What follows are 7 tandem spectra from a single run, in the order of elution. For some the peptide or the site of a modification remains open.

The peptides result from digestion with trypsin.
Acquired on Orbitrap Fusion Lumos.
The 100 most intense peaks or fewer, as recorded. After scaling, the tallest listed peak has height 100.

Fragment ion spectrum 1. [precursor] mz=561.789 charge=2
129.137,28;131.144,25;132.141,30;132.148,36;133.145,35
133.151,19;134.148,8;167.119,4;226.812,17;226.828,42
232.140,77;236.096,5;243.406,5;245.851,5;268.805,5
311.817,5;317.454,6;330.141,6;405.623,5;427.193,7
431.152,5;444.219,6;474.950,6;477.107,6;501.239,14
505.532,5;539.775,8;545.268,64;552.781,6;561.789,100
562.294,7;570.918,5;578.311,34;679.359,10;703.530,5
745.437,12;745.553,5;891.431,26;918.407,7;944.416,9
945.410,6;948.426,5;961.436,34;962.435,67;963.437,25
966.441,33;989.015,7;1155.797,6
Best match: (+304.21)-TGN(+0.98)TPDGR
How sure: possible, 45%
Assigned peaks: 129.14 is tag reporter | 131.14 is tag reporter | 132.14 is tag reporter | 132.15 is tag reporter | 133.15 is tag reporter | 133.15 is tag reporter | 134.15 is tag reporter | 232.14 is y2 | 330.14 is y3-NH3 | 427.19 is y4-NH3 | 444.22 is y4 | 545.27 is y5 | 552.78 is precursor-H2O(2+) | 561.79 is precursor(2+) | 562.29 is precursor(2+) isotope | 578.31 is b3 | 679.36 is b4 | 891.43 is b6

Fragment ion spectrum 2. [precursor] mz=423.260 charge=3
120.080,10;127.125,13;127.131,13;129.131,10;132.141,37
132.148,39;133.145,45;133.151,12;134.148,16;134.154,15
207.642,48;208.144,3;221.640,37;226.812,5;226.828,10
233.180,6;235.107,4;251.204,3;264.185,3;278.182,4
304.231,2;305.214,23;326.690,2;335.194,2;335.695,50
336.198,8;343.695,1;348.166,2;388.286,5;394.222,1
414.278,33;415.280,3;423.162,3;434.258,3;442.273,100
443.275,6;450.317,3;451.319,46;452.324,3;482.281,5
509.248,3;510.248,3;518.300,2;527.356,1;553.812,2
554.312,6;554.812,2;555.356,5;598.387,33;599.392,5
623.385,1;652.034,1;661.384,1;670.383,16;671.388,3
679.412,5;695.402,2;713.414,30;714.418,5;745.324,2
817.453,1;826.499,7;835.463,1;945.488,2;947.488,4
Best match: LISQLDFK(+304.21)
How sure: likely, 70%
Assigned peaks: 120.08 is F immonium | 127.13 is tag reporter | 127.13 is tag reporter | 129.13 is tag reporter | 132.14 is tag reporter | 132.15 is tag reporter | 133.15 is tag reporter | 133.15 is tag reporter | 134.15 is tag reporter | 134.15 is tag reporter | 305.21 is intact tag | 442.27 is b4 | 443.28 is b4 isotope | 451.32 is y1 | 452.32 is y1 isotope | 527.36 is a5 | 555.36 is b5 | 598.39 is y2 | 599.39 is y2 isotope | 670.38 is b6 | 671.39 is b6 isotope | 695.40 is y3-H2O | 713.41 is y3 | 714.42 is y3 isotope | 817.45 is b7 | 826.50 is y4

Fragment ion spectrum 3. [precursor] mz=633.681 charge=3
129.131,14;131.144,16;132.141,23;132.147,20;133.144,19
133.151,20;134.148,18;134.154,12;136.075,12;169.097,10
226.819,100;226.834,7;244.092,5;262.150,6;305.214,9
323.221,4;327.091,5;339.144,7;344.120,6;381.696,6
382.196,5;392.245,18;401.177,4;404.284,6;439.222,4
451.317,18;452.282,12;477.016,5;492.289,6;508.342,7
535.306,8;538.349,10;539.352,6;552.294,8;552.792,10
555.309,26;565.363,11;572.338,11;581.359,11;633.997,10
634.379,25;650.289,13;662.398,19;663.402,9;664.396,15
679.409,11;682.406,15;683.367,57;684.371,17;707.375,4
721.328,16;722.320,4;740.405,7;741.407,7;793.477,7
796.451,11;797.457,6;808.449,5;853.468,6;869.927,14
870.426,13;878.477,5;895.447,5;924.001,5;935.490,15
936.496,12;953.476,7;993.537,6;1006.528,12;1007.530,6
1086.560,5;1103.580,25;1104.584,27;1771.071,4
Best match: (+304.21)-SYQIPAGTN(+0.98)GLFVAR
How sure: confident, 98%
Bonds covered: 9 of 14
Stretches of unproven order: T8-N9, G10-L11, F12-R15
Assigned peaks: 129.13 is tag reporter | 131.14 is tag reporter | 132.14 is tag reporter | 132.15 is tag reporter | 133.14 is tag reporter | 133.15 is tag reporter | 134.15 is tag reporter | 134.15 is tag reporter | 136.08 is Y immonium | 305.21 is intact tag | 392.25 is b1 | 492.29 is y4 | 552.29 is y11(2+) | 552.79 is y11(2+) isotope | 555.31 is b2 | 662.40 is y6 | 663.40 is y6 isotope | 683.37 is b3 | 684.37 is b3 isotope | 796.45 is b4 | 797.46 is b4 isotope | 878.48 is y8 | 935.49 is y9 | 936.50 is y9 isotope | 1006.53 is y10 | 1007.53 is y10 isotope | 1086.56 is y11-NH3 | 1103.58 is y11 | 1104.58 is b8-H2O

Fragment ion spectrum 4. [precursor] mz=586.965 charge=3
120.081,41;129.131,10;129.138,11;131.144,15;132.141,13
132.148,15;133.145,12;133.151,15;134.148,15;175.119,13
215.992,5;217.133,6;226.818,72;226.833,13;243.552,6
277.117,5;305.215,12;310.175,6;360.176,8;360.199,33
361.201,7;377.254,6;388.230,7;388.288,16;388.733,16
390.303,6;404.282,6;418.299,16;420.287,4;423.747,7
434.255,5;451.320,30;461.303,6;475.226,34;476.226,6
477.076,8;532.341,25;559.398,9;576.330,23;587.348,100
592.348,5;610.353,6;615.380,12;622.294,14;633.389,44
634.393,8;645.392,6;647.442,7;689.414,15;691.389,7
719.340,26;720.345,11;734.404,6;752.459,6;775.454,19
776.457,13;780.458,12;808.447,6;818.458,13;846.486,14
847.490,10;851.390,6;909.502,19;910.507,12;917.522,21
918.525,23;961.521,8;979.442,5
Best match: (+304.21)-INTFEMPFN(+0.98)GQR
How sure: confident, 99%
Bonds covered: 10 of 11
Stretches of unproven order: G10-Q11
Assigned peaks: 120.08 is F immonium | 129.13 is tag reporter | 129.14 is tag reporter | 131.14 is tag reporter | 132.14 is tag reporter | 132.15 is tag reporter | 133.15 is tag reporter | 133.15 is tag reporter | 134.15 is tag reporter | 175.12 is y1 | 277.12 is FE internal | 305.22 is intact tag | 360.18 is y6(2+) | 360.20 is y3 | 361.20 is y3 isotope | 390.30 is a1 | 418.30 is b1 | 475.23 is y4 | 476.23 is y4 isotope | 532.34 is b2 | 615.38 is b3-H2O | 622.29 is y5 | 633.39 is b3 | 634.39 is b3 isotope | 719.34 is y6 | 720.35 is y6 isotope | 752.46 is a4 | 780.46 is b4 | 909.50 is b5 | 910.51 is b5 isotope

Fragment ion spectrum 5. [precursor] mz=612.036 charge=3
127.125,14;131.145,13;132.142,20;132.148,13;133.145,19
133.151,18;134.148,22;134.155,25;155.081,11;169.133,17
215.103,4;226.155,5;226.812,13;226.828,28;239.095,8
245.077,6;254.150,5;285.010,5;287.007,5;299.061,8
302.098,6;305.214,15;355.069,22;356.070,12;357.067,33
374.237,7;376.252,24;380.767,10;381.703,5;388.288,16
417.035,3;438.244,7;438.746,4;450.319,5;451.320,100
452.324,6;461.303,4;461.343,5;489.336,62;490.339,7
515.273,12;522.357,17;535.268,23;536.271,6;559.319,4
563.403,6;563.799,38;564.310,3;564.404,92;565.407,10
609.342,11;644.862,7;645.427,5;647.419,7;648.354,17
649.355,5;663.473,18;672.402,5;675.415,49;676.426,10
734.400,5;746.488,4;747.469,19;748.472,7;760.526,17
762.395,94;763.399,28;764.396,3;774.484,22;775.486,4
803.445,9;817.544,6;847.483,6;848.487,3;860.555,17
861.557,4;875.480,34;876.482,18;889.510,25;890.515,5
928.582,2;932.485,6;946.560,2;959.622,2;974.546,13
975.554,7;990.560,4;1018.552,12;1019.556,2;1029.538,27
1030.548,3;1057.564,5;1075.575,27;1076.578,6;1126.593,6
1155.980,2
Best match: (+304.21)-DDLNLVLAT(-18.01)AAK(+304.21)
How sure: probable, 85%
Bonds covered: 8 of 11
Stretches of unproven order: D1-D2, A8-A10
Assigned peaks: 127.13 is tag reporter | 131.15 is tag reporter | 132.14 is tag reporter | 132.15 is tag reporter | 133.15 is tag reporter | 133.15 is tag reporter | 134.15 is tag reporter | 134.16 is tag reporter | 305.21 is intact tag | 374.24 is y5(2+) | 451.32 is y1 | 452.32 is y1 isotope | 522.36 is y2 | 535.27 is b2 | 536.27 is b2 isotope | 648.35 is b3 | 649.36 is b3 isotope | 734.40 is a4 | 747.47 is y5 | 748.47 is y5 isotope | 762.40 is b4 | 763.40 is b4 isotope | 764.40 is b4 2nd isotope | 847.48 is a5 | 848.49 is a5 isotope | 860.56 is y6 | 861.56 is y6 isotope | 875.48 is b5 | 876.48 is b5 isotope | 959.62 is y7 | 974.55 is b6 | 975.55 is b6 isotope
Further peaks fit a co-eluting peptide: (+304.21)-AIWVDQGPVLK(+304.21) [z=3] - 489.34 is b2 | 564.40 is y2 | 663.47 is y3 | 675.42 is b3 | 760.53 is y4 | 774.48 is b4 | 817.54 is y5 | 889.51 is b5

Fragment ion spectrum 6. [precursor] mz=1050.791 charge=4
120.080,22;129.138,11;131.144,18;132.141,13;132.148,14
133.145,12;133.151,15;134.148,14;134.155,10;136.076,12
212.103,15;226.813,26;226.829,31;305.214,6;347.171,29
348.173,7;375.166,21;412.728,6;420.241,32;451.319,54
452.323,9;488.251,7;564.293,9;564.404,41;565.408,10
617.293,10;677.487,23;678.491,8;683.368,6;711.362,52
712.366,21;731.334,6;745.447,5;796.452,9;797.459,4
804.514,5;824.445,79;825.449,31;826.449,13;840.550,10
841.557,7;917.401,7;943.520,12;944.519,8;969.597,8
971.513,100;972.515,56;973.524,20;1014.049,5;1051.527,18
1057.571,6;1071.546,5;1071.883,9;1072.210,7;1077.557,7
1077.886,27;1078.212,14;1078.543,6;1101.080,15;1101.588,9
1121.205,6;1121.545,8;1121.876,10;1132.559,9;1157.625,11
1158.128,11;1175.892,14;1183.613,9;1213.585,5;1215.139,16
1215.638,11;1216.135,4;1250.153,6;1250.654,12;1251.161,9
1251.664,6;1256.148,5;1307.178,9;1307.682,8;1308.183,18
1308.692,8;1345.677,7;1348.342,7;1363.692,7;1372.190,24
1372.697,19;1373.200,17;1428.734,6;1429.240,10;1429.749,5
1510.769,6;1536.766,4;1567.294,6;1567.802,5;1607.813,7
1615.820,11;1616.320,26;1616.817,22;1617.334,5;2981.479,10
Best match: (+304.21)-N(+0.98)GSFLFPGGYIENADLSSYRPITSHSDEYLIK(+304.21)
How sure: probable, 90%
Bonds covered: 13 of 31
Stretches of unproven order: G2-S3, P7-Y10, I11-E12, A14-D27
Assigned peaks: 120.08 is F immonium | 129.14 is tag reporter | 131.14 is tag reporter | 132.14 is tag reporter | 132.15 is tag reporter | 133.15 is tag reporter | 133.15 is tag reporter | 134.15 is tag reporter | 134.16 is tag reporter | 136.08 is Y immonium | 212.10 is PGG internal | 305.21 is intact tag | 375.17 is PGGY internal | 420.24 is b1 | 451.32 is y1 | 452.32 is y1 isotope | 488.25 is PGGYI internal | 564.29 is b3 | 564.40 is y2 | 565.41 is y2 isotope | 617.29 is PGGYIE internal | 677.49 is y3 | 678.49 is y3 isotope | 683.37 is a4 | 711.36 is b4 | 712.37 is b4 isotope | 796.45 is a5 | 797.46 is a5 isotope | 824.45 is b5 | 825.45 is b5 isotope | 826.45 is b5 2nd isotope | 840.55 is y4 | 841.56 is y4 isotope | 943.52 is a6 | 944.52 is a6 isotope | 969.60 is y5 | 971.51 is b6 | 972.52 is b6 isotope | 973.52 is b6 2nd isotope | 1250.15 is y19(2+) | 1250.65 is y19(2+) isotope | 1251.16 is y19(2+) 2nd isotope | 1251.66 is y19(2+) 3rd isotope | 1307.18 is y20(2+) | 1307.68 is y20(2+) isotope | 1308.18 is y20(2+) 2nd isotope | 1308.69 is y20(2+) 3rd isotope | 1345.68 is b10

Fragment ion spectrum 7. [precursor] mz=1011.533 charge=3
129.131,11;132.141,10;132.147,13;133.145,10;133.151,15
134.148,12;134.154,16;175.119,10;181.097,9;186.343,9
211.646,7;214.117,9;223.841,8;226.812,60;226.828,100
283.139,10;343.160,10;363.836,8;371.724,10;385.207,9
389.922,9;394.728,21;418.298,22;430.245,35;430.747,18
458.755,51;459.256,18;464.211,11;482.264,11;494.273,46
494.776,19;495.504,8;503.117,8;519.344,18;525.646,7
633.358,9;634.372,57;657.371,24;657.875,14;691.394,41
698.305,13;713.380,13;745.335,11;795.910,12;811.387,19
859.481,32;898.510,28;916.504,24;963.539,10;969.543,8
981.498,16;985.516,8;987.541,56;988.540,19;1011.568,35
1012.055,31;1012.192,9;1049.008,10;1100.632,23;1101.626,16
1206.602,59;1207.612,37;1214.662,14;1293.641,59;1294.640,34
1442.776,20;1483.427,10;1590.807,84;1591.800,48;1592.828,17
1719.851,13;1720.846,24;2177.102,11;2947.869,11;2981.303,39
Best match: (+304.21)-ITN(+0.98)GPAGALNVEPTVSPQGLLSFSSDR
How sure: confident, 99%
Bonds covered: 18 of 26
Stretches of unproven order: P5-A6, P13-V15, P17-Q18, G19-L20, S22-F23, S24-D26
Assigned peaks: 129.13 is tag reporter | 132.14 is tag reporter | 132.15 is tag reporter | 133.15 is tag reporter | 133.15 is tag reporter | 134.15 is tag reporter | 134.15 is tag reporter | 175.12 is y1 | 214.12 is NV internal | 283.14 is PQG internal | 343.16 is NVE internal | 385.21 is PTVS internal | 418.30 is b1 | 464.21 is y4 | 482.26 is PTVSP internal | 519.34 is b2 | 634.37 is b3 | 691.39 is b4 | 698.31 is y6 | 795.91 is y15(2+) | 811.39 is y7 | 859.48 is b6 | 916.50 is b7 | 981.50 is y9 | 987.54 is b8 | 988.54 is b8 isotope | 1100.63 is b9 | 1101.63 is b9 isotope | 1206.60 is y11 | 1207.61 is y11 isotope | 1214.66 is b10 | 1293.64 is y12 | 1294.64 is y12 isotope | 1442.78 is b12 | 1590.81 is y15 | 1591.80 is y15 isotope | 1719.85 is y16 | 1720.85 is y16 isotope